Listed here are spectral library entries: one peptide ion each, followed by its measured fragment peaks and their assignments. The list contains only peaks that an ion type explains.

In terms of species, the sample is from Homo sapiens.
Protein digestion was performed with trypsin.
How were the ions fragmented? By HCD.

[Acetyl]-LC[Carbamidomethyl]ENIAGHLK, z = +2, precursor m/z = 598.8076
110.071 → 8 "imm H"
128.107 → 100 "a1"
129.102 → 17 "y1-H2O"
130.086 → 7 "y1-NH3"
133.043 → 14 "imm C(cam)"
147.113 → 15 "y1"
260.197 → 7 "y2"
266.125 → 7 "int(AGH)"
288.137 → 20 "a2"
298.121 → 11 "b2-H2O"
316.132 → 24 "b2"
397.257 → 9 "y3"
445.173 → 7 "b3"
454.276 → 21 "y4"
521.260 → 11 "y9²⁺"
525.315 → 44 "y5"
559.219 → 11 "b4"
589.801 → 15 "precursor-H2O²⁺"
638.395 → 17 "y6"
672.299 → 7 "b5"
752.440 → 41 "y7"
863.471 → 10 "y8-H2O"
864.457 → 9 "y8-NH3"
881.482 → 79 "y8"
1041.513 → 55 "y9"
Reliability: very strong, 99%